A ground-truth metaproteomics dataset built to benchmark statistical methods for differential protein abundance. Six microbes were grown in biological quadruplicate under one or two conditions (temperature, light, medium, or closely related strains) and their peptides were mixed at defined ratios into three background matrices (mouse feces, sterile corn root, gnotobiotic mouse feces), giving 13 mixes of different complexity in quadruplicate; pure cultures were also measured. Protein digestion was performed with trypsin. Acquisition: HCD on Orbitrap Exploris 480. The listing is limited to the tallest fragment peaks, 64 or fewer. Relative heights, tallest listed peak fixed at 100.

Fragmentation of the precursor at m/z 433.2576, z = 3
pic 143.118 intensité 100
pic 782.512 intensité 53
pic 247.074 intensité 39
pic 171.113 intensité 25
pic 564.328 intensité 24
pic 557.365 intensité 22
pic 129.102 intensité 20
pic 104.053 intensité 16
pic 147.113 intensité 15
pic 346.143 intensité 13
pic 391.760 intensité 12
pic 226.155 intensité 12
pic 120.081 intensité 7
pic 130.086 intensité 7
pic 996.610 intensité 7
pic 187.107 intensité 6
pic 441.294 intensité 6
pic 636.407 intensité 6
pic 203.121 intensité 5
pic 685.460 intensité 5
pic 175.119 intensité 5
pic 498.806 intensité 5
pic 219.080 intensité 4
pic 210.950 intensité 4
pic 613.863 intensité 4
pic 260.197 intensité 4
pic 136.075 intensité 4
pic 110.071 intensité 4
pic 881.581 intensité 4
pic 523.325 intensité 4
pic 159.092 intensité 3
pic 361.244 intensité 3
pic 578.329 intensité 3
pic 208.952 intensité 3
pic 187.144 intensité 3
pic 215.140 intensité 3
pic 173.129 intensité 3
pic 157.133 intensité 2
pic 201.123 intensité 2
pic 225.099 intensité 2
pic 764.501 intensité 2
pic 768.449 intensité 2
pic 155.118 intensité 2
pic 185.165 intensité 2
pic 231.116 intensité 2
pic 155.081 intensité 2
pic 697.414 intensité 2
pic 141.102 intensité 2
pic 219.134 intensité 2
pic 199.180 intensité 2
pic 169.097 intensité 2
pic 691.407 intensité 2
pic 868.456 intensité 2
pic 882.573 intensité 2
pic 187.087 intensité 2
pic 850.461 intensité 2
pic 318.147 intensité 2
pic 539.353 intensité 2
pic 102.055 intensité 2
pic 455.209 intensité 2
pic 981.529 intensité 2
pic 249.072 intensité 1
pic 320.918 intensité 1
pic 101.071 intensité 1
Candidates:
* AVMDVPKPVTLK - 0.99
Chemical formula: C59H104N14O16S; Calculated mass: 1296.7475 Da; Precursor mass error: +2.6 ppm; Share of listed intensity explained: 84%; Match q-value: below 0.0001; Order not fixed by the main ion series: P8-V9
Interpreted peaks:
pic 143.118 intensité 100 [a2]
pic 782.512 intensité 53 [y7]
pic 247.074 intensité 39 [MD internal]
pic 171.113 intensité 25 [b2]
pic 564.328 intensité 24 [y10^2]
pic 557.365 intensité 22 [y5]
pic 129.102 intensité 20 [y1-H2O]
pic 104.053 intensité 16 [imm. M]
pic 147.113 intensité 15 [y1]
pic 346.143 intensité 13 [VMD internal]
pic 391.760 intensité 12 [y7^2]
pic 226.155 intensité 12 [PK internal]
pic 120.081 intensité 7 [?]
pic 130.086 intensité 7 [y1-NH3]
pic 996.610 intensité 7 [y9]
pic 187.107 intensité 6 [?]
pic 441.294 intensité 6 [y8^2]
pic 636.407 intensité 6 [PKPVTL internal]
pic 203.121 intensité 5 [VM-CO internal]
pic 685.460 intensité 5 [y6]
pic 175.119 intensité 5 [?]
pic 498.806 intensité 5 [y9^2]
pic 219.080 intensité 4 [MD-CO internal]
pic 210.950 intensité 4 [?]
pic 613.863 intensité 4 [y11^2]
pic 260.197 intensité 4 [y2]
pic 136.075 intensité 4 [?]
pic 110.071 intensité 4 [?]
pic 881.581 intensité 4 [y8]
pic 523.325 intensité 4 [PKPVT internal]
pic 159.092 intensité 3 [?]
pic 361.244 intensité 3 [y3]
pic 578.329 intensité 3 [?]
pic 208.952 intensité 3 [?]
pic 187.144 intensité 3 [TL-CO internal]
pic 215.140 intensité 3 [TL internal]
pic 173.129 intensité 3 [VT-CO internal]
pic 157.133 intensité 2 [?]
pic 201.123 intensité 2 [VT internal]
pic 225.099 intensité 2 [?]
pic 764.501 intensité 2 [y7-H2O]
pic 768.449 intensité 2 [?]
pic 155.118 intensité 2 [?]
pic 185.165 intensité 2 [?]
pic 231.116 intensité 2 [VM internal]
pic 155.081 intensité 2 [?]
pic 697.414 intensité 2 [?]
pic 141.102 intensité 2 [?]
pic 219.134 intensité 2 [?]
pic 199.180 intensité 2 [?]
pic 169.097 intensité 2 [?]
pic 691.407 intensité 2 [?]
pic 868.456 intensité 2 [?]
pic 882.573 intensité 2 [?]
pic 187.087 intensité 2 [?]
pic 850.461 intensité 2 [?]
pic 318.147 intensité 2 [?]
pic 539.353 intensité 2 [y5-H2O]
pic 102.055 intensité 2 [?]
pic 455.209 intensité 2 [?]
pic 981.529 intensité 2 [?]
pic 249.072 intensité 1 [?]
pic 320.918 intensité 1 [?]
pic 101.071 intensité 1 [?]